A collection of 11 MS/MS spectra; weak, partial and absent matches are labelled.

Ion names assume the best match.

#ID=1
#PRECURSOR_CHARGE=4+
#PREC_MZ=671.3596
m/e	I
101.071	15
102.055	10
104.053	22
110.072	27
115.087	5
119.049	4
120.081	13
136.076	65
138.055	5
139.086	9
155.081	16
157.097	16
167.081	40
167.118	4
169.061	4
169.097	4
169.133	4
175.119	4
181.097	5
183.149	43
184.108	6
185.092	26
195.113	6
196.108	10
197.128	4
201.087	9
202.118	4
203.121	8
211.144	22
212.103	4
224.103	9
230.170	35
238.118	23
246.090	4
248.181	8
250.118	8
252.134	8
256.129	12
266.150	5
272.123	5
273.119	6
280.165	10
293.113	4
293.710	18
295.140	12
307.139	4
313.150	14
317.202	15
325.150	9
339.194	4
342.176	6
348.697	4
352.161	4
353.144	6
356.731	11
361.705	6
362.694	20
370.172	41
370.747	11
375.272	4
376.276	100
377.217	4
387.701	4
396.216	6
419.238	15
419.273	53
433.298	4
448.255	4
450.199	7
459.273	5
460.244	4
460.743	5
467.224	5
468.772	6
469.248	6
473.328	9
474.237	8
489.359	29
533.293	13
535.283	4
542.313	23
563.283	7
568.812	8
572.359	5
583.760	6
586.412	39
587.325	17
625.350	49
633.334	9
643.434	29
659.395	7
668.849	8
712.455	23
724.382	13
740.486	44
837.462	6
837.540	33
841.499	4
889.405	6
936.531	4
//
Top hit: unidentified

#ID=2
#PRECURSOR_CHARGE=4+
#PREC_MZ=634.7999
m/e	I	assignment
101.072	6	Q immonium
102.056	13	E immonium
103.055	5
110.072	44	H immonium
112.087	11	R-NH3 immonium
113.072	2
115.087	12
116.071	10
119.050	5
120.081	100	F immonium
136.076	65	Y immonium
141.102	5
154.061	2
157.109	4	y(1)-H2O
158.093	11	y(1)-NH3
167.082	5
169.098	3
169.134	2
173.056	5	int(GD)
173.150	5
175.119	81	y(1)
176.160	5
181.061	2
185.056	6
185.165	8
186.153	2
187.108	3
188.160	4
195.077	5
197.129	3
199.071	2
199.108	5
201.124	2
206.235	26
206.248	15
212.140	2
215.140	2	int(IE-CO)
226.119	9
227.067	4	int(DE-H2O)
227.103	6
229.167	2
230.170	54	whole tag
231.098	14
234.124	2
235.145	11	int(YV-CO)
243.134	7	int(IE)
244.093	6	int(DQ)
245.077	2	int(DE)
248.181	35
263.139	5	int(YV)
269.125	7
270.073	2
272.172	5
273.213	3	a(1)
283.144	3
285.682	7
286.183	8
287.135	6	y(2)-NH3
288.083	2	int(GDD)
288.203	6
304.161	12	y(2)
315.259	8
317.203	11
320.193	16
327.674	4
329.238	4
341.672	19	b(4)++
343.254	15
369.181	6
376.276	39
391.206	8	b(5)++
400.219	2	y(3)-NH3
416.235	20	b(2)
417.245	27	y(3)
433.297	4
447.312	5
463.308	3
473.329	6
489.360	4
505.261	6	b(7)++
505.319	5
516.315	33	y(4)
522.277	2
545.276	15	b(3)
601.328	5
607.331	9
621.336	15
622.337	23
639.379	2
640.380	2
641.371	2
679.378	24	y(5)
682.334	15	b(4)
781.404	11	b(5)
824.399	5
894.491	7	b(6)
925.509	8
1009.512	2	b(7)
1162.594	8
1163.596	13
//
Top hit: (+229.16)-ADEHVIDQGDDGDNFYVIER, 99%
Explained intensity: 57%; Source protein: cAMP-dependent protein kinase type II-alpha regulatory subunit (PRKAR2A, P13861)

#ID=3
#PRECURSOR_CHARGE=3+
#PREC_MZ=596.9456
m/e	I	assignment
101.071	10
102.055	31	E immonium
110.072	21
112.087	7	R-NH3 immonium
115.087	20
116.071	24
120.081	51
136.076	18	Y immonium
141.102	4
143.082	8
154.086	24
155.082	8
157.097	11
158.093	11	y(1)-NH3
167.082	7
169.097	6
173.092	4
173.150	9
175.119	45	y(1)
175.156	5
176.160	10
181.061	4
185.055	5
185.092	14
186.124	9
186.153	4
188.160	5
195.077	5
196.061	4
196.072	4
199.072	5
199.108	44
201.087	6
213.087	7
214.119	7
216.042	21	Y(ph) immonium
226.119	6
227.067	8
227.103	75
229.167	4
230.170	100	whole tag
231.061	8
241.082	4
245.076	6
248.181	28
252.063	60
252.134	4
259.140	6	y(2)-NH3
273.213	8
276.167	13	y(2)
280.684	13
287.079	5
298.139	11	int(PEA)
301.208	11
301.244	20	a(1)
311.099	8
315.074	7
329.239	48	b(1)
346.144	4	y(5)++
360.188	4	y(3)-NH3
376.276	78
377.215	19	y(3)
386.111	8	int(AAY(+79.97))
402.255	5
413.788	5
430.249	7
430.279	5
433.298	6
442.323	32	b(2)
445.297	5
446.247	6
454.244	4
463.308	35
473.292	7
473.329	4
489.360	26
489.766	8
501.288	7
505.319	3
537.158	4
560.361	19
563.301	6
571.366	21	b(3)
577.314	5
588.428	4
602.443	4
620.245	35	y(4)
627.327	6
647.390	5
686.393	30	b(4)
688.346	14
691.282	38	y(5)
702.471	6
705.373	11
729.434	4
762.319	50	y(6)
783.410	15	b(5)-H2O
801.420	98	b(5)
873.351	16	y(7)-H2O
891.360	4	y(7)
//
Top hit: (+229.16)-VLEDDPEAAY(+79.97)TTR, 99%
Explained intensity: 44%

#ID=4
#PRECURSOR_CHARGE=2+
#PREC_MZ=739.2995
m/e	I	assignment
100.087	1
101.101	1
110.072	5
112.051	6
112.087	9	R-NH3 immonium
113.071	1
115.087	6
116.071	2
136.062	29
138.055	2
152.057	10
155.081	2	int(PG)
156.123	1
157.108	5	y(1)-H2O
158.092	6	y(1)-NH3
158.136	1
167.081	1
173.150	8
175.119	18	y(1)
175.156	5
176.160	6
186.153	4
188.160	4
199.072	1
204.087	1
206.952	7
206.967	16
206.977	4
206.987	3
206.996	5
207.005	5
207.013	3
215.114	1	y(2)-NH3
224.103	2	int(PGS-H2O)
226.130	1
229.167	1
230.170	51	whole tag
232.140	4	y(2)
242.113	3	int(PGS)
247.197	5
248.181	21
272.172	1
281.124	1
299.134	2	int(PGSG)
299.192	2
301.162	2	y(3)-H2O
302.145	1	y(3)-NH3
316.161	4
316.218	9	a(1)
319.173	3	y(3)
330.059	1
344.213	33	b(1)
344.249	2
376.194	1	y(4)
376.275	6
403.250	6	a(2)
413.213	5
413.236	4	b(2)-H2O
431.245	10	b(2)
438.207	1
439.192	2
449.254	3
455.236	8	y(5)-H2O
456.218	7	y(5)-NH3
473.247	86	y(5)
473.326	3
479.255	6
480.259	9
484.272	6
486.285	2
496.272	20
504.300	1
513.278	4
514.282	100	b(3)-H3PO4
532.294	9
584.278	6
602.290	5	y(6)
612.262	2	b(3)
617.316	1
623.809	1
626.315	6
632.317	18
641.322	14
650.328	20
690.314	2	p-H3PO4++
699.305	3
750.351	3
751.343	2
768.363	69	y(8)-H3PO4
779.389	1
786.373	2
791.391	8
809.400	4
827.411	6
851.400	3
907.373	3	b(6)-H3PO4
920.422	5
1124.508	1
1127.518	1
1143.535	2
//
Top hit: (+229.16)-NST(+79.97)PS(+79.97)EPGSGR, 95%
Explained intensity: 55%; Source protein: Hepatoma-derived growth factor (HDGF, P51858)

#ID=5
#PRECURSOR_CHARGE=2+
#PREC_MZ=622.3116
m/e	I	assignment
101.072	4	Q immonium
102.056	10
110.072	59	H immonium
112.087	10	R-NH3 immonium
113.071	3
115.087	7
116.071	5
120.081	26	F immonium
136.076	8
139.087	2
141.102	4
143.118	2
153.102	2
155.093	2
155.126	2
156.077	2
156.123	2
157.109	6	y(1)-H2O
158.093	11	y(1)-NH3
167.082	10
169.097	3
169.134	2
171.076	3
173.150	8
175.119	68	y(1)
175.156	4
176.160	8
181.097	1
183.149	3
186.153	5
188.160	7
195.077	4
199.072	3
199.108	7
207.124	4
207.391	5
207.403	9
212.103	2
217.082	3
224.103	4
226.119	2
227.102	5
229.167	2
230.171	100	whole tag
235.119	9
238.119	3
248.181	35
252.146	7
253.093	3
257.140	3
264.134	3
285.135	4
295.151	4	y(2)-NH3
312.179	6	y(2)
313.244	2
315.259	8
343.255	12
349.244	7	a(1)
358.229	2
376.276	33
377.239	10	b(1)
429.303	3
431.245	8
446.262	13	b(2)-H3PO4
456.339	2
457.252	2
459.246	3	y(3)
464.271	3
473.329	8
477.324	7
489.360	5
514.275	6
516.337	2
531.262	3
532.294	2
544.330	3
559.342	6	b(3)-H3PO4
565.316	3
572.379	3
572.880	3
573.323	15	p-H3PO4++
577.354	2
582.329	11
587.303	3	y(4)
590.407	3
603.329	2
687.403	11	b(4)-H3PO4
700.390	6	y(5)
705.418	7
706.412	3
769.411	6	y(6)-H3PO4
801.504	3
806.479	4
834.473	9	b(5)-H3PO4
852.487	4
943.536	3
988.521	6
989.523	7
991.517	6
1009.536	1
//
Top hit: (+229.16)-FS(+79.97)LQFHR, 99%
Explained intensity: 49%; Source protein: Mitogen-activated protein kinase kinase kinase 1 (MAP3K1, Q13233)

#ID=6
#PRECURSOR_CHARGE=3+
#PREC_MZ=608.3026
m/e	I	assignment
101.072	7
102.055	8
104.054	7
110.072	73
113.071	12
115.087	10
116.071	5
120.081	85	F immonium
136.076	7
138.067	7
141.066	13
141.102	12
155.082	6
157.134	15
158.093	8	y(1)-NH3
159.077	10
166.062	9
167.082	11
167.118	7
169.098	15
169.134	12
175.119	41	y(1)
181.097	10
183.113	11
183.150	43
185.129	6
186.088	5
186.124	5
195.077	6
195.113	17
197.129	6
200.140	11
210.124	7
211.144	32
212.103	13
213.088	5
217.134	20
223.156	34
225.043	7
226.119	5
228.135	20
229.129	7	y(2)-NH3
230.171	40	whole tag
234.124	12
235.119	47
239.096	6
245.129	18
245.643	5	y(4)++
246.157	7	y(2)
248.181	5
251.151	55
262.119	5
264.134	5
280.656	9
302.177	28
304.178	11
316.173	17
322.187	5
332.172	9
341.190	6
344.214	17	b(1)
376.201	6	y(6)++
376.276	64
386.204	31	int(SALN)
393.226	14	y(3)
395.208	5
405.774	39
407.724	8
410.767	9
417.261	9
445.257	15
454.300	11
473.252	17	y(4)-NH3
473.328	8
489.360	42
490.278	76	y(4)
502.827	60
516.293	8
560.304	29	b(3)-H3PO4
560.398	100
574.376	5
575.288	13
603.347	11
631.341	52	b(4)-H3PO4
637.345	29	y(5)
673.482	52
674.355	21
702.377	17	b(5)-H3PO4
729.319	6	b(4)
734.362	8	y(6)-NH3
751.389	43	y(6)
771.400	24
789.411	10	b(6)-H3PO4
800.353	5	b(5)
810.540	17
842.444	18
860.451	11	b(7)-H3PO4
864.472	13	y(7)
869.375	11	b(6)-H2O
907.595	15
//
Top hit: (+229.16)-NFS(+79.97)AASALNFPFAR as its M+1 isotope, 99%
Explained intensity: 31%; Source protein: Microtubule-associated serine/threonine-protein kinase 3 (MAST3, O60307)

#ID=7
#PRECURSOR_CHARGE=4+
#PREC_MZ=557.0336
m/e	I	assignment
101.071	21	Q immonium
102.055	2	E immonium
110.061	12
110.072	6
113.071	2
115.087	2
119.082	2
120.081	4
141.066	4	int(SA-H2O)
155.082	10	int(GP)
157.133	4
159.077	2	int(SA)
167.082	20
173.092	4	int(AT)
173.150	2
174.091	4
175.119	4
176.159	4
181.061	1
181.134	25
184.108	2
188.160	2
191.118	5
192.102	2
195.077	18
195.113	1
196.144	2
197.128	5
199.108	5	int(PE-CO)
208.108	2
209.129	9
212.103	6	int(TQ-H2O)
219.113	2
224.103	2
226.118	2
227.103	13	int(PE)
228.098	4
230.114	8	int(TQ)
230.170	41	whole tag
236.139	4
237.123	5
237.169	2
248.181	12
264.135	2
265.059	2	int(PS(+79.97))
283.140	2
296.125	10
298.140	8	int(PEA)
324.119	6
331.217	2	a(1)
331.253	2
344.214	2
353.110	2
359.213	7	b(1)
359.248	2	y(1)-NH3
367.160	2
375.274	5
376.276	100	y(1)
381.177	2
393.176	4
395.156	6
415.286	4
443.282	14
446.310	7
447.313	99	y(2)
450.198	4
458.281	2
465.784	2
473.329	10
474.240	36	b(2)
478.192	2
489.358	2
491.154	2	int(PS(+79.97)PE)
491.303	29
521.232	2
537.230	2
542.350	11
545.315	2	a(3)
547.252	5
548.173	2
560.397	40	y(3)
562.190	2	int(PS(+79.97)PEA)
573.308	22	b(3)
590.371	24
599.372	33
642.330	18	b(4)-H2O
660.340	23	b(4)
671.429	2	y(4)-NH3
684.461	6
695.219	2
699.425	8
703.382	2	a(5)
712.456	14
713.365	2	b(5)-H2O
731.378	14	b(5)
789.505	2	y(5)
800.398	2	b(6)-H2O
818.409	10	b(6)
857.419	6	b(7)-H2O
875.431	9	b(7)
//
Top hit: (+229.16)-EDVSASGPS(+79.97)PEATQLAK(+229.16), 95%
Explained intensity: 57%; Source protein: Msx2-interacting protein (SPEN, Q96T58)

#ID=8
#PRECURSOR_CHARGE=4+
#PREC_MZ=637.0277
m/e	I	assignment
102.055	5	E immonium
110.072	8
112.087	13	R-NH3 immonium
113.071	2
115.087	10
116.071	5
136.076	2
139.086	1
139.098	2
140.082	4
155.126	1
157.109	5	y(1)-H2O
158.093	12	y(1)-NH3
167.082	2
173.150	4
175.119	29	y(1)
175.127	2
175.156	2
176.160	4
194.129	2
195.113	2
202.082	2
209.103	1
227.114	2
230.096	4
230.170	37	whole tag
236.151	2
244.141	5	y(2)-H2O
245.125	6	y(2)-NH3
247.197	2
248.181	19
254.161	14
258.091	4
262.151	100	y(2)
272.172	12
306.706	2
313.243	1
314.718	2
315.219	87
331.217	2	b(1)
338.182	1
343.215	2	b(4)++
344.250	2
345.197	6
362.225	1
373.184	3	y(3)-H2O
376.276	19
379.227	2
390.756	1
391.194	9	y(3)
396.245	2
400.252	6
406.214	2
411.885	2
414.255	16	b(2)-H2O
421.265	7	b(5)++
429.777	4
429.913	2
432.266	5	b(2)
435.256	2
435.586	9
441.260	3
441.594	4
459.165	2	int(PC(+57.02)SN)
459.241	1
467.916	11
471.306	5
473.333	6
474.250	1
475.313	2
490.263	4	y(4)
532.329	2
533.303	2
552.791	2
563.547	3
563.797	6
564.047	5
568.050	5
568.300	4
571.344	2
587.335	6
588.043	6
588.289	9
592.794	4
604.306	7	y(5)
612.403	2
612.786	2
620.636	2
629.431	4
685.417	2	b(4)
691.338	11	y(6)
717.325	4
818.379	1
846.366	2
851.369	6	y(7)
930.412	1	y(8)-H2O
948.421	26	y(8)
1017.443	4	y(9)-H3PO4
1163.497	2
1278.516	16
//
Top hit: (+229.16)-TTPRRS(+79.97)RS(+79.97)VS(+79.97)PC(+57.02)SNVESR, 98%
Explained intensity: 45%; Source protein: Serine/arginine repetitive matrix protein 2 (SRRM2, Q9UQ35)

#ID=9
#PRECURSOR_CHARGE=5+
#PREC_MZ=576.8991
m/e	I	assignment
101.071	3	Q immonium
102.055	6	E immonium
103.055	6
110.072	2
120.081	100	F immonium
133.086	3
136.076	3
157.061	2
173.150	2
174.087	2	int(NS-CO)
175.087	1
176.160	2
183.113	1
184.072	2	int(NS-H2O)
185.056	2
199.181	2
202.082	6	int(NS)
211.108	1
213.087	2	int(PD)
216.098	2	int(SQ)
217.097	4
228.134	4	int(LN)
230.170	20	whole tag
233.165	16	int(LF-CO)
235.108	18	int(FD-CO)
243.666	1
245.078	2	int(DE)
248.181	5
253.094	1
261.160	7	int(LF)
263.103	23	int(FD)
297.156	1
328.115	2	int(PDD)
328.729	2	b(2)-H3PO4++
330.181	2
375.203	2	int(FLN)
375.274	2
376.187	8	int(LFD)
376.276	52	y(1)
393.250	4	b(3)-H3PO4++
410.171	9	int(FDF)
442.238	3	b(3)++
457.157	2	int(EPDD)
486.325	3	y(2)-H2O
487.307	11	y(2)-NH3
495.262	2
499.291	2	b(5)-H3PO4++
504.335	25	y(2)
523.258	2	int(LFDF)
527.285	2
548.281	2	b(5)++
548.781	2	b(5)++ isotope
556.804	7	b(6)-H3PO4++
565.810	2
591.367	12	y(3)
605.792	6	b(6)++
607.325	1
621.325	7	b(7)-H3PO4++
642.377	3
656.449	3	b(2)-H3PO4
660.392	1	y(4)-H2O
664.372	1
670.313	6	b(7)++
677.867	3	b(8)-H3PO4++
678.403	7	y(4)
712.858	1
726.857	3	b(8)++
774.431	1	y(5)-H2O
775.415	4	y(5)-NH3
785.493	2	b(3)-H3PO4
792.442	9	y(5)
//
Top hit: (+229.16)-K(+229.16)S(+79.97)EPDDELLFDFLNSSQK(+229.16) as its M+1 isotope, 99%
Explained intensity: 88%; Source protein: Golgin subfamily A member 5 (GOLGA5, Q8TBA6)

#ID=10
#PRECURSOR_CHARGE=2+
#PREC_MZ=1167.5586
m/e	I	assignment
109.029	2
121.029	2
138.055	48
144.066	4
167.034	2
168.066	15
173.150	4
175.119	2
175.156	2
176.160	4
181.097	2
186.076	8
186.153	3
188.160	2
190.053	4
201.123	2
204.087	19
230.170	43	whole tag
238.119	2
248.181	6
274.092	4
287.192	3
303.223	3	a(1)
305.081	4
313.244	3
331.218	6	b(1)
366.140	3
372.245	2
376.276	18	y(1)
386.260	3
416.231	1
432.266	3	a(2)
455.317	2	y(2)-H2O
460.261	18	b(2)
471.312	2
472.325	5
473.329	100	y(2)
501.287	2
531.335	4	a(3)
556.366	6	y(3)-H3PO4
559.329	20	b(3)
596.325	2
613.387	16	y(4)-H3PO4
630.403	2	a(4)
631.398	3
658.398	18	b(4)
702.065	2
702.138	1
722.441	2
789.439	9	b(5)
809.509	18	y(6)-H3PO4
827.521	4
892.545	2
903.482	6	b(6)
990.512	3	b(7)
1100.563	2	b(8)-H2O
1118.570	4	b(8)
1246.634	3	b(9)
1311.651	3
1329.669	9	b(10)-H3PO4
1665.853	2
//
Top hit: (+229.16)-TEVVMNSQQT(+79.97)PVGT(+79.97)PK(+229.16), 99%
Explained intensity: 63%; Source protein: Paralemmin-1 (PALM, O75781)

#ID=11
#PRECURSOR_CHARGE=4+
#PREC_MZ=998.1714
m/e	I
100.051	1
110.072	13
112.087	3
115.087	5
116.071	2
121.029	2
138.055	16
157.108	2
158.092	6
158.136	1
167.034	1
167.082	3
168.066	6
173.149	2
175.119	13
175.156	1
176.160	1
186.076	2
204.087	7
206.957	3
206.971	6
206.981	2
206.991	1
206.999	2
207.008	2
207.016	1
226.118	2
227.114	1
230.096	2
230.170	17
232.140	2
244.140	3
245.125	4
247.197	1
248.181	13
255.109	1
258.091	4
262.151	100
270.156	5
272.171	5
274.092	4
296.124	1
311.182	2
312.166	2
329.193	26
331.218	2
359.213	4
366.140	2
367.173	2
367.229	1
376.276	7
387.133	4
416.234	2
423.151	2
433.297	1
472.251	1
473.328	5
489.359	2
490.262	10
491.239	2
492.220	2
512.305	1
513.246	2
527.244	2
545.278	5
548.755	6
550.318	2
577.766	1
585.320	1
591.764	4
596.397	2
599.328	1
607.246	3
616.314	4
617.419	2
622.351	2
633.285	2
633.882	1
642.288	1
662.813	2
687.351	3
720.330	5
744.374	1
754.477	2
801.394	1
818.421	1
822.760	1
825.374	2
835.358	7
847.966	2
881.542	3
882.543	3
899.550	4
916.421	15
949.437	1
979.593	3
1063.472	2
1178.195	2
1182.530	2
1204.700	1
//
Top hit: no reliable match

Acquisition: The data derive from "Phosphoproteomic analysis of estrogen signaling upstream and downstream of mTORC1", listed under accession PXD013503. Organism(s): Homo sapiens. Acquired on Q Exactive.